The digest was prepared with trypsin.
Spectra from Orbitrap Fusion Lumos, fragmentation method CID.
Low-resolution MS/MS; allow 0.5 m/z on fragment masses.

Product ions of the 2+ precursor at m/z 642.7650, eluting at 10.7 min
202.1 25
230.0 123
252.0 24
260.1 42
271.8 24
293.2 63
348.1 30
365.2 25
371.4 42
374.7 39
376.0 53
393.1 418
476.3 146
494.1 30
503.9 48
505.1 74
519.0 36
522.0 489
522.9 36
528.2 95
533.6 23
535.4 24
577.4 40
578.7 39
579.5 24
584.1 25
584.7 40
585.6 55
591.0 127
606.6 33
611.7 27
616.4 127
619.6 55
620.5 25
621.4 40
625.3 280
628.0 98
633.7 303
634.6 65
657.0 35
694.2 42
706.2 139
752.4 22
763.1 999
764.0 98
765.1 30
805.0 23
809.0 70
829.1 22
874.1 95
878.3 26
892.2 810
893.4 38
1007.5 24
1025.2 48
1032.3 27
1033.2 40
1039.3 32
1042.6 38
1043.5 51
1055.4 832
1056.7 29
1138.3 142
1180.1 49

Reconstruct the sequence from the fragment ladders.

Charge 2+ and m/z 642.7650 put the neutral mass of the precursor at 1283.515 Da.

The y ions, taken from the C-terminus, build up from water plus a proton (19.018):
y2 260.1: +241.1 = a gap, perhaps K/Q + L/I
y4 476.3: +216.2 = a gap, perhaps D + T, or E + S
y5 591.0: +114.7 = D
y6 706.2: +115.2 = D
y7 763.1: +56.9 = G
y8 892.2: +129.1 = E
y9 1055.4: +163.2 = Y
Delta (MH+ - last y): 229.1 = a gap, perhaps D + N, or K/Q + T

b ladder (N-terminus first), start = proton (1.007):
b2 230.0: +229.0 = a gap, perhaps D + N, or K/Q + T
b3 393.1: +163.1 = Y
b4 522.0: +128.9 = E
b6 694.2: +172.2 = a gap, perhaps A + T, or D + G
b7 809.0: +114.8 = D
b9 1025.2: +216.2 = a gap, perhaps D + T, or E + S
b10 1138.3: +113.1 = L/I
Beyond the last b ion, up to the whole peptide (MH+, less water): 128.2 = K/Q

Putting the steps together: [gap 229.0]YEGDD[gap 216.2]L(K/Q). This is not a full sequence. Leu and Ile weigh the same, so both are written L.

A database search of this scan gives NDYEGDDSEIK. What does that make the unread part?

ND accounts for the 229.0 gap (calc. 229.070).
SE accounts for the 216.2 gap (calc. 216.075).
Whole peptide: calculated 1283.515 Da, measured 1283.515.

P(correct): 0.99
Assignments: b2 = 230.0; y2 = 260.1; b3-NH3 = 376.0; b3 = 393.1; y4 = 476.3; a4 = 494.1; b4-H2O = 503.9; b4-NH3 = 505.1; b4 = 522.0; b4 iso1 = 522.9; y9++ = 528.2; y5 = 591.0; precursor-H2O++ = 633.7; b6 = 694.2; y6 = 706.2; y7 = 763.1; y7 iso1 = 764.0; b7 = 809.0; y8-H2O = 874.1; y8 = 892.2; y8 iso1 = 893.4; b9 = 1025.2; y9 = 1055.4; b10 = 1138.3